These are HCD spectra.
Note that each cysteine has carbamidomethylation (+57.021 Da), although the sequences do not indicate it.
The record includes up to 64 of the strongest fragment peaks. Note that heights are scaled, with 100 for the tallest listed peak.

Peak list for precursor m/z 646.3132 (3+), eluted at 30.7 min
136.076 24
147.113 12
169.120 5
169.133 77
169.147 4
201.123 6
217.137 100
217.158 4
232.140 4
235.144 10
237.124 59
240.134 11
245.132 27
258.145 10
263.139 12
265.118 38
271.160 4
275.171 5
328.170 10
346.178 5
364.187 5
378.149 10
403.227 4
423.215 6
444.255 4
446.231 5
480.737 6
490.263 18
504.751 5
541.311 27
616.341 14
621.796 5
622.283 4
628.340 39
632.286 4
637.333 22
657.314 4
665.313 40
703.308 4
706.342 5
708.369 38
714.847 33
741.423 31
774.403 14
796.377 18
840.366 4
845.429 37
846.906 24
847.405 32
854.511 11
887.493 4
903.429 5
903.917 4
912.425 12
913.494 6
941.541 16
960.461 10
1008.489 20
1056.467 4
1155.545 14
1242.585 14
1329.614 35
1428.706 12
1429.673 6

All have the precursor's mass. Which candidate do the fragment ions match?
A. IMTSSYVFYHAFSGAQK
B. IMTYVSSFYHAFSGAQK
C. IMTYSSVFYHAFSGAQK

Answer: B, IMTYVSSFYHAFSGAQK. Ion types: b and y; matched: 16 for A, 22 for B and 18 for C.

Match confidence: very strong
Assignments: 136.08 (immonium Y), 147.11 (y1), 217.14 (a2), 235.14 (int YV-CO), 237.12 (y5-NH3²⁺), 245.13 (b2), 258.15 (y2-NH3), 263.14 (int YV), 265.12 (int TY), 275.17 (y2), 328.17 (b3-H2O), 346.18 (b3), 364.19 (int TYV), 403.23 (y4), 423.22 (y8²⁺), 490.26 (y5), 504.75 (y9²⁺), 621.80 (y11²⁺), 637.33 (y6), 665.31 (y12²⁺), 706.34 (y13-NH3²⁺), 708.37 (y7), 714.85 (y13²⁺), 796.38 (b14²⁺), 845.43 (y8), 846.91 (y15²⁺), 847.41 (y15²⁺ 13C), 903.43 (y16-H2O²⁺), 903.92 (y16-NH3²⁺), 912.43 (y16²⁺), 1008.49 (y9), 1155.55 (y10), 1242.59 (y11), 1329.61 (y12), 1428.71 (y13), 1429.67 (b12-H2O)